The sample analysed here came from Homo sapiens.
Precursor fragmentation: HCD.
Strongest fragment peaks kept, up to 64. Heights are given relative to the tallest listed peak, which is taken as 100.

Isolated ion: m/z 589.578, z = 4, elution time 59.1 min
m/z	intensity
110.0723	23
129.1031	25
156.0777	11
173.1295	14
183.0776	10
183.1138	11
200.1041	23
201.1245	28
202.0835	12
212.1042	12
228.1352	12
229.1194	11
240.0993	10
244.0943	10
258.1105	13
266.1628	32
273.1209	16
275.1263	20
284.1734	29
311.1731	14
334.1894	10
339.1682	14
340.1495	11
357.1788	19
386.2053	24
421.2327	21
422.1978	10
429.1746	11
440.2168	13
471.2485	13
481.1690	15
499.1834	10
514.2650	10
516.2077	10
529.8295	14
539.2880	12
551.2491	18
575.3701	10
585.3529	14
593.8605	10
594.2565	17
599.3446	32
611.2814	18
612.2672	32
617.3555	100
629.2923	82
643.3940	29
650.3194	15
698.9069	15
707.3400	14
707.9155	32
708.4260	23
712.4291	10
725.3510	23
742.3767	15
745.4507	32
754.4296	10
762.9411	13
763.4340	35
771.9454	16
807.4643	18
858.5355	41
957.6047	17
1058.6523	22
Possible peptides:
1. ISNAQDLAQEVQTVLKPVHHK | very strong
Modifications: none
Chemical formula: C103H171N31O32
Calculated mass: 2354.2706 Da
Bonds covered: 16 of 20
Protein: Protein PALS1 (PALS1, Q8N3R9)
Location: 183-203
Protein's organism: Homo sapiens
Order not fixed by the main ion series: I1-S2, N3-A4, P17-V18, H20-K21
Identified fragments: H immonium at 110.0723, y1-18 at 129.1031, a2 at 173.1295, b2-18 at 183.1138, int. AQ at 200.1041, b2 at 201.1245, int. SN at 202.0835, int. VQ at 228.1352, int. DL at 229.1194, int. QE-18 at 240.0993, int. QD at 244.0943, int. QE at 258.1105, y2-18 at 266.1628, int. SNA at 273.1209, int. HH at 275.1263, y2 at 284.1734, int. PVH at 334.1894, int. QDL at 357.1788, b4 at 386.2053, y3 at 421.2327, int. NAQD at 429.1746, int. PVHH at 471.2485, b5 at 514.2650, y9^2+ at 529.8295, y10^2+ at 593.8605, b6-18 at 611.2814, b6-17 at 612.2672, y5 at 617.3555, b6 at 629.2923, y11^2+ at 643.3940, y12-18^2+ at 698.9069, y12^2+ at 707.9155, b7-17 at 725.3510, b7 at 742.3767, y6 at 745.4507, y13-18^2+ at 762.9411, y13-17^2+ at 763.4340, y13^2+ at 771.9454, y14^2+ at 807.4643, y7 at 858.5355, y8 at 957.6047, y9 at 1058.6523